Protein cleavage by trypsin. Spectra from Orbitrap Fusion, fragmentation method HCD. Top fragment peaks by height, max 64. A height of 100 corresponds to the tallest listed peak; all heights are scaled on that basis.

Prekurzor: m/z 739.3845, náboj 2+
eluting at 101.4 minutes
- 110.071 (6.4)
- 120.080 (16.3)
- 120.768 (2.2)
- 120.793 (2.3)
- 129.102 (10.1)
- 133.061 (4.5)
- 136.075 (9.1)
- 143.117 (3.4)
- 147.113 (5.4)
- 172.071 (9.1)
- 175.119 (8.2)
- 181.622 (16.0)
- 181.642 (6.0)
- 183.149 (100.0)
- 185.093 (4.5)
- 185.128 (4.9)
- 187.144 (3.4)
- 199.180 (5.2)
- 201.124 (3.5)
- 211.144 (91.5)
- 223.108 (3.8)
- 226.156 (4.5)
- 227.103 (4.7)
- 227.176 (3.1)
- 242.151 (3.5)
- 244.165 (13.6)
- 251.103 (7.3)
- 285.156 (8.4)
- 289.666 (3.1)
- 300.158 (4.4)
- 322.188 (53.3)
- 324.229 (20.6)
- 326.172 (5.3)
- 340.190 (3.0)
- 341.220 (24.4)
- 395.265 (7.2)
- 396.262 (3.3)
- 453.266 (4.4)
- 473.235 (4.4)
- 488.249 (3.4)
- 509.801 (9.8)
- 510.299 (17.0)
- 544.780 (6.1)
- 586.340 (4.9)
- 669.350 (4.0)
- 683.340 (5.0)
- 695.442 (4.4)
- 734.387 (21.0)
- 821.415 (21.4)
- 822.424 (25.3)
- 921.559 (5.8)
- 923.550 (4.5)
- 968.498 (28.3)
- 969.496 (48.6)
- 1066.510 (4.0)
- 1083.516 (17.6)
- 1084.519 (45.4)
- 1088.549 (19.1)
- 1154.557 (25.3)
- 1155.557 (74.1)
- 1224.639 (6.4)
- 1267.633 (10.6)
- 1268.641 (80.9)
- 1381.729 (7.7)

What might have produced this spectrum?
PIIADFSPVTDFR
Estimated confidence: 0.99

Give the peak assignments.
120.080 is immonium F, 175.119 is y1, 183.149 is a2, 185.093 is int(SP), 185.128 is int(IA), 199.180 is int(II-CO), 201.124 is int(VT), 211.144 is b2, 227.176 is int(II), 300.158 is int(IAD), 322.188 is y2, 324.229 is b3, 395.265 is b4, 510.299 is b5, 734.387 is y6, 821.415 is y7, 968.498 is y8, 1083.516 is y9, 1154.557 is y10, 1267.633 is y11

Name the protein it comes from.
Splicing factor U2af small subunit A (U2AF35A, Q9S709), residues 138 to 150; number of other genes with the same peptide: 2.

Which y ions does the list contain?
y1, y2, y6, y7, y8, y9, y10 and y11.